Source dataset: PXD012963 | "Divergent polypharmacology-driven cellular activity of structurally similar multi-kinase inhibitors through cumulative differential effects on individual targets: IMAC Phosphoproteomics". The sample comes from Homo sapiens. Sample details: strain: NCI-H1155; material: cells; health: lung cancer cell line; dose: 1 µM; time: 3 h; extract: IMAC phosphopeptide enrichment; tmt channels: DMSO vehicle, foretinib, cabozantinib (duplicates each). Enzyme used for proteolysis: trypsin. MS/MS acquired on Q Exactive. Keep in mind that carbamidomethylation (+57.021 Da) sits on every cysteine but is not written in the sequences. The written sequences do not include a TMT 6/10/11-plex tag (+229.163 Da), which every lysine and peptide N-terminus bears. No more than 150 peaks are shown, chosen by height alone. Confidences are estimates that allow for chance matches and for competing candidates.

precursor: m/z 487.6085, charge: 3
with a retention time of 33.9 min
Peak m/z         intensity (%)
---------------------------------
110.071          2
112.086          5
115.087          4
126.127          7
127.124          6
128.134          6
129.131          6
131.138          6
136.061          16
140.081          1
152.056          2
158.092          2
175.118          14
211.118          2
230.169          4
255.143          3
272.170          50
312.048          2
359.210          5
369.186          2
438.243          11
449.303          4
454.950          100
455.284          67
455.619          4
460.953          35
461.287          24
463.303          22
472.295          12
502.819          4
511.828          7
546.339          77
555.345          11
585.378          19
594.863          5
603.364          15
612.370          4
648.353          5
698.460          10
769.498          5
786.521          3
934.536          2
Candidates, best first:
* ELLLARPS[Phospho]PR	99%
Modifications: phosphorylation on S8 | Theoretical neutral mass: 1459.8115 Da | Error: -5.4 ppm | Bonds covered: 9 of 9 | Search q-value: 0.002 | Protein match: Transmembrane protein 179 (TMEM179, Q6ZVK1) | Protein positions: 213-222 | Neutral mass: 1459.804 Da | Residues whose order the peaks leave open: none
Identified fragments: 175.118 (y1) | 272.170 (y2) | 359.210 (b1) | 472.295 (b2) | 585.378 (b3) | 698.460 (b4) | 769.498 (b5) | 463.303 (b6++) | 511.828 (b7++) | 158.092 (y1-NH3) | 255.143 (y2-NH3) | 438.243 (y4-H3PO4) | 502.819 (b7-H2O++) | 546.339 (b8-H3PO4++) | 594.863 (b9-H3PO4++) | 454.950 (parent-H3PO4+++) | 112.086 (imm R-NH3) | 230.169 (intact tag) | 126.127 (tag reporter) | 127.124 (tag reporter) | 128.134 (tag reporter) | 129.131 (tag reporter) | 131.138 (tag reporter) | 455.284 (parent-H3PO4+++ 13C) | 455.619 (parent-H3PO4+++ 13C2)